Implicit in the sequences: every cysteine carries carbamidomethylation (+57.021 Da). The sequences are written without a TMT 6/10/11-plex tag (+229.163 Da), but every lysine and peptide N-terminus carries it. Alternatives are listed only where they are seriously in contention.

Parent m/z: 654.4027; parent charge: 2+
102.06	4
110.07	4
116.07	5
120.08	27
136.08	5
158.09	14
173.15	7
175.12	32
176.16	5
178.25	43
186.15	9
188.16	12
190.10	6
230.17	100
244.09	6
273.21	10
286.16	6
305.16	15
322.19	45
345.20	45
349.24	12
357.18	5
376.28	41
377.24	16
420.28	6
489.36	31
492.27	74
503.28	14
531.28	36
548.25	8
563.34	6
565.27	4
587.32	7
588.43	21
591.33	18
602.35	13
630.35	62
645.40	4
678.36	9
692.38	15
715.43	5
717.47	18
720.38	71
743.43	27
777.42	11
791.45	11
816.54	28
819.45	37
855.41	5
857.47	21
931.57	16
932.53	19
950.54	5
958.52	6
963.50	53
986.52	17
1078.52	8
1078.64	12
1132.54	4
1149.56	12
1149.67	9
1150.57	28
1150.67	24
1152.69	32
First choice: FDVEVLK (99%)
Modifications: only the fixed ones
Molecular formula: C56[13C]8H104N10[15N]2O16
Precursor mass error: +0.5 ppm
Matched intensity: 45%
Bond coverage: 6 of 6
Organism: Homo sapiens
Annotated peaks:
102.06	4 [immonium E]
110.07	4 [?]
116.07	5 [?]
120.08	27 [immonium F]
136.08	5 [?]
158.09	14 [?]
173.15	7 [?]
175.12	32 [?]
176.16	5 [?]
178.25	43 [?]
186.15	9 [?]
188.16	12 [?]
190.10	6 [?]
230.17	100 [whole tag]
244.09	6 [?]
273.21	10 [?]
286.16	6 [?]
305.16	15 [?]
322.19	45 [?]
345.20	45 [?]
349.24	12 [a1]
357.18	5 [?]
376.28	41 [y1]
377.24	16 [b1]
420.28	6 [?]
489.36	31 [y2]
492.27	74 [b2]
503.28	14 [?]
531.28	36 [?]
548.25	8 [?]
563.34	6 [a3]
565.27	4 [?]
587.32	7 [?]
588.43	21 [y3]
591.33	18 [b3]
602.35	13 [?]
630.35	62 [?]
645.40	4 [precursor-H2O++]
678.36	9 [?]
692.38	15 [a4]
715.43	5 [?]
717.47	18 [y4]
720.38	71 [b4]
743.43	27 [?]
777.42	11 [?]
791.45	11 [a5]
816.54	28 [y5]
819.45	37 [b5]
855.41	5 [?]
857.47	21 [?]
931.57	16 [y6]
932.53	19 [b6]
950.54	5 [?]
958.52	6 [?]
963.50	53 [?]
986.52	17 [?]
1078.52	8 [?]
1078.64	12 [?]
1132.54	4 [?]
1149.56	12 [?]
1149.67	9 [?]
1150.57	28 [?]
1150.67	24 [?]
1152.69	32 [?]

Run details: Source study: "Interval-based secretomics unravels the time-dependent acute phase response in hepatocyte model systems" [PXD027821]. Biological source: Homo sapiens. The study measures time-resolved protein secretion of the hepatocyte cell lines HepG2 and HepaRG after acute-phase stimulation with IL1b or IL6, using short serum-free collection windows over several days. It also tests ADAM and matrix metalloprotease inhibitors, such as TAPI-0, for their effect on cell surface shedding. Samples were multiplexed with TMT labels. The sample: material: secretome (cell culture supernatant). Peptides were generated by digestion with trypsin. The data come from Q Exactive.